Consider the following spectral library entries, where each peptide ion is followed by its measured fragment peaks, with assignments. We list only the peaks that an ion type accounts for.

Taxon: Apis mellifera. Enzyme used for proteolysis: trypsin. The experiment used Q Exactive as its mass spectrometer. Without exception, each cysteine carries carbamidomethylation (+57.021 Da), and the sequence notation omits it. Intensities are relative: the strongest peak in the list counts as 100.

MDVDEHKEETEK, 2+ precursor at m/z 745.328
110.07 37 Imm-H
129.10 72 y1-H2O
130.09 36 y1-NH3
147.11 47 y1
187.11 13 DV-CO internal
215.10 14 DV internal
219.08 21 a2
247.07 79 b2
258.15 25 y2-H2O
266.16 13 HK internal
267.11 11 EH internal
276.16 16 y2
330.13 13 DVD internal
346.14 13 b3
377.20 29 y3
382.14 9 DEH internal
461.17 14 b4
488.23 12 y4-H2O
506.24 34 y4
510.23 6 DEHK internal
515.25 5 y8++
524.24 13 EHKE internal
635.29 50 y5
699.28 19 a6
727.27 23 b6
736.33 28 parent-H2O++
763.39 63 y6
855.36 27 b7
882.43 12 y7-H2O
900.44 100 y7
966.40 7 b8-H2O
984.40 8 b8
1011.48 7 y8-H2O
1029.49 29 y8
1113.45 16 b9
1126.49 18 y9-H2O
1144.52 74 y9
1214.50 6 b10
1243.58 91 y10
1343.54 6 b11
1358.61 43 y11
Chance of being right: 99%